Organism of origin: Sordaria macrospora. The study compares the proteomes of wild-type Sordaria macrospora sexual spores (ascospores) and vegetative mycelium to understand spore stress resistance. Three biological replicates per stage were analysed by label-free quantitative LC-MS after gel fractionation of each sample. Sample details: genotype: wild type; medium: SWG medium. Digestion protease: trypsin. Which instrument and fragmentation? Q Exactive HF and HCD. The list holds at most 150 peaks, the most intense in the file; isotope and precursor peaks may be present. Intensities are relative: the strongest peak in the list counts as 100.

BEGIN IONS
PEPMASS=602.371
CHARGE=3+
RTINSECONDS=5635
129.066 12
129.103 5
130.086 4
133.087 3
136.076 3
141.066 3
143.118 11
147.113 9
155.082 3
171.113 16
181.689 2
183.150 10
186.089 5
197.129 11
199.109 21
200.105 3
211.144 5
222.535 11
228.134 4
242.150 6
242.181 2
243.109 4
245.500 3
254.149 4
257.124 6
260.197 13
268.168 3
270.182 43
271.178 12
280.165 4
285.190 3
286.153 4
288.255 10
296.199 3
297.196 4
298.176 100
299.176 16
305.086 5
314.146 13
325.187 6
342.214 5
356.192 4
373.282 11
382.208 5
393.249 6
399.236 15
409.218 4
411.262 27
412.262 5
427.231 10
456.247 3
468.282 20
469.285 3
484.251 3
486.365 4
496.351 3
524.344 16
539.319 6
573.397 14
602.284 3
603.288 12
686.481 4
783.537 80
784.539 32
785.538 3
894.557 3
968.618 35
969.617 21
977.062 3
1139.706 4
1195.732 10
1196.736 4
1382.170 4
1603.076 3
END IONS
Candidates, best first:
  (+27.99)-VAVLGAAGGIGQPLSLLLK: probable
Mods: formylation on the N-terminus
Molecular formula: C83H145N21O23
Bonds covered: 14 of 18
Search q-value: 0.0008
Observed mass: 1804.091 Da
Matched peaks:
129.07 int. GA
129.10 y1-H2O
130.09 y1-NH3
147.11 y1
171.11 a2
183.15 int. PL-CO
186.09 int. GQ
199.11 b2
200.11 int. GAA
211.14 int. PL
228.13 int. GGI
242.15 int. LGA
257.12 int. GAAG
260.20 y2
270.18 a3
280.17 b3-H2O
298.18 b3
356.19 int. GIGQ
373.28 y3
393.25 b4-H2O
411.26 b4
412.26 b4 M+1
468.28 b5
469.29 b5 M+1
486.37 y4
524.34 int. PLSLL
539.32 b6
573.40 y5
686.48 y6
783.54 y7
784.54 y7 M+1
785.54 y7 M+2
894.56 y8-NH3
968.62 y9
969.62 y9 M+1
1195.73 y12
1196.74 y12 M+1